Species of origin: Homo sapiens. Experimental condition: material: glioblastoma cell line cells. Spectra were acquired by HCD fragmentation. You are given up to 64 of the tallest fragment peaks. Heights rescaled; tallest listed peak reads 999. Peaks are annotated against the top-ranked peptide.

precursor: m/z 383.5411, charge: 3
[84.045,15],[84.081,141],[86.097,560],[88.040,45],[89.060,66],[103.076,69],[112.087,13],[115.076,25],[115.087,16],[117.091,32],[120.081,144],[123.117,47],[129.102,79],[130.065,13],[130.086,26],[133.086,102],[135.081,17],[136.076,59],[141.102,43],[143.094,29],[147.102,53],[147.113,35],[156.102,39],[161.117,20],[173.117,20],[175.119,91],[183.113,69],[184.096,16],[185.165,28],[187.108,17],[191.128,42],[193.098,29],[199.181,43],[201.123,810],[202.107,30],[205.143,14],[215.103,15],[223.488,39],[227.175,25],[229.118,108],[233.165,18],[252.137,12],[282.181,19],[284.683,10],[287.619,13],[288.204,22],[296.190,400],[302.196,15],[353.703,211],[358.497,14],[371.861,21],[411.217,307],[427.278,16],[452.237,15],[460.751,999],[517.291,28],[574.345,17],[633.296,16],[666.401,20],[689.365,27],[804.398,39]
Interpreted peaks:
- 86.097: L/I immonium
- 88.040: a1
- 112.087: R-NH3 immonium
- 120.081: F immonium
- 175.119: y1
- 187.108: internal-VD-CO
- 201.123: a2
- 215.103: internal-VD
- 229.118: b2
- 288.204: y2
- 296.190: y4 2+
- 353.703: y5 2+
- 411.217: y6 2+
- 427.278: y3-NH3
- 452.237: y7-NH3 2+
- 460.751: y7 2+
- 517.291: y8 2+
- 574.345: y4-NH3
- 804.398: y6-NH3
Possible identities:
  DLVDDFRIR [confident]
Mods: none
Theoretical neutral mass: 1147.5986 Da
Bonds covered: 7 of 8
Source protein: RAD50-interacting protein 1 (RINT1, Q6NUQ1)
Residues: 511-519
Taxon: Homo sapiens
Neutral mass: 1147.601 Da
Order not shown by the fragments: F6-R7